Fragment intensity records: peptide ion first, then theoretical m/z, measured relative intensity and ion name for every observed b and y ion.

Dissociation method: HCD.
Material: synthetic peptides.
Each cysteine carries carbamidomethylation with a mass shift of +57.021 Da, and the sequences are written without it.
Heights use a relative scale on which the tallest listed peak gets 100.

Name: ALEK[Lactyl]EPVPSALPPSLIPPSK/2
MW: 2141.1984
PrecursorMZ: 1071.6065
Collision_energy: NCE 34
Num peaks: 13
147.11 20 y1
185.13 13 b2
234.14 7 y2
314.17 5 b3
331.20 20 y3
428.25 100 y4
514.29 17 b4
541.33 8 y5
643.33 10 b5
839.45 8 b7
935.56 47 y9
1303.76 27 y13
1499.88 10 y15

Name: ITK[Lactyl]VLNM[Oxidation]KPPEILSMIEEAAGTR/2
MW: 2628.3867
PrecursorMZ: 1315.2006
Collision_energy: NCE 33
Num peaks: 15
175.12 16 y1
333.19 5 y3
415.26 20 b3
475.26 10 y5
514.32 32 b4
604.30 9 y6
627.41 10 b5
733.35 9 y7
807.41 13 y15++
871.46 6 y16++
1064.50 9 y10
1177.59 8 y11
1290.67 7 y12
1516.77 17 y14
1613.82 100 y15

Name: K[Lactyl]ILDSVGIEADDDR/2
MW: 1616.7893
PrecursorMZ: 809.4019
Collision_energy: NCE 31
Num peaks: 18
175.12 79 y1
290.15 39 y2
314.21 100 b2
405.17 15 y3
427.29 28 b3
520.20 2 y4
542.32 9 b4
591.24 17 y5
629.35 9 b5
709.34 1 y13++
720.28 30 y6
833.36 12 y7
890.39 96 y8
898.52 1 b8
989.45 25 y9
1076.49 46 y10
1191.51 41 y11
1304.60 82 y12

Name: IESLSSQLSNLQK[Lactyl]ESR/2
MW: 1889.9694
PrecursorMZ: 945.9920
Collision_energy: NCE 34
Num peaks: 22
175.12 13 y1
243.13 41 b2
262.15 25 y2
330.17 47 b3
391.19 19 y3
443.25 2 b4
530.28 3 b5
591.31 28 y4
719.37 27 y5
745.37 4 b7
815.42 2 b14++
832.45 22 y6
858.46 2 b8
946.50 83 y7
1033.53 100 y8
1146.61 64 y9
1172.62 2 b11
1274.67 29 y10
1361.70 42 y11
1448.73 56 y12
1561.82 6 y13
1648.85 12 y14

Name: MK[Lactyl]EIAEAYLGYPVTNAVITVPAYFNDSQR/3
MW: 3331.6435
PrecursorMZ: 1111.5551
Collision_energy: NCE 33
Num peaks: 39
175.12 3 y1
303.18 1 y2
332.16 11 b2
390.21 12 y3
423.21 1 b7++
461.21 16 b3
504.74 1 b8++
505.24 2 y4
549.25 4 y9++
561.28 1 b9++
574.29 6 b4
589.79 1 b10++
598.79 1 y10++
619.28 2 y5
645.33 3 b5
649.31 1 y11++
671.32 1 b11++
766.35 5 y6
774.37 4 b6
845.41 7 b7
898.45 1 y16++
912.45 1 b16++
929.41 5 y7
1000.45 4 y8
1008.47 7 b8
1097.50 100 y9
1121.55 4 b9
1178.58 5 b10
1196.57 9 y10
1297.62 20 y11
1341.64 4 b11
1344.67 1 y24++
1410.70 16 y12
1509.77 6 y13
1537.76 1 b13
1580.81 2 y14
1694.85 1 y15
1795.90 1 y16
1992.02 1 y18

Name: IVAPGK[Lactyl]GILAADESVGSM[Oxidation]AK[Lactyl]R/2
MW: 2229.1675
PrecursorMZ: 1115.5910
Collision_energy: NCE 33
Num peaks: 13
175.12 100 y1
213.16 40 b2
284.20 21 b3
446.27 22 y3
638.39 32 b6
737.36 19 y6
974.00 15 y18++
1052.50 39 y9
1167.53 24 y10
1238.57 36 y11
1309.61 34 y12
1422.69 28 y13
1592.79 31 y15